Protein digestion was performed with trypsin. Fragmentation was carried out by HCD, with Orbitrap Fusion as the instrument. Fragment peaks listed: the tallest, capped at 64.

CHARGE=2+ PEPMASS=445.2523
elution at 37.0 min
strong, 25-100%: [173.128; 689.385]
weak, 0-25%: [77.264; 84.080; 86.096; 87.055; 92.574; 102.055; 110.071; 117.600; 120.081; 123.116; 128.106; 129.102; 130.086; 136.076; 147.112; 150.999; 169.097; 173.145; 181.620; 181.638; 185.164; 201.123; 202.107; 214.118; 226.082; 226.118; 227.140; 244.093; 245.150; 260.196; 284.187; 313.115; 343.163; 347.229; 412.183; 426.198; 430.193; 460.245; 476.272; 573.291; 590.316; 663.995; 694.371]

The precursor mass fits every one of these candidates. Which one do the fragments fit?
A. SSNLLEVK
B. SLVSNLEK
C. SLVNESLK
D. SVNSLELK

C, SLVNESLK. Match counts for b and y ions: 1 for A, 4 for B, 7 for C and 2 for D.

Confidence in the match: secure, 99%
Marked peaks: 84.080 [imm K-NH3], 86.096 [imm L/I], 87.055 [imm N], 102.055 [imm E], 129.102 [y1-H2O], 130.086 [y1-NH3], 147.112 [y1], 173.128 [a2], 201.123 [b2], 214.118 [int. VN], 226.082 [int. NE-H2O], 244.093 [int. NE], 260.196 [y2], 343.163 [int. VNE], 347.229 [y3], 430.193 [int. VNES], 476.272 [y4], 573.291 [y5-NH3], 590.316 [y5], 689.385 [y6]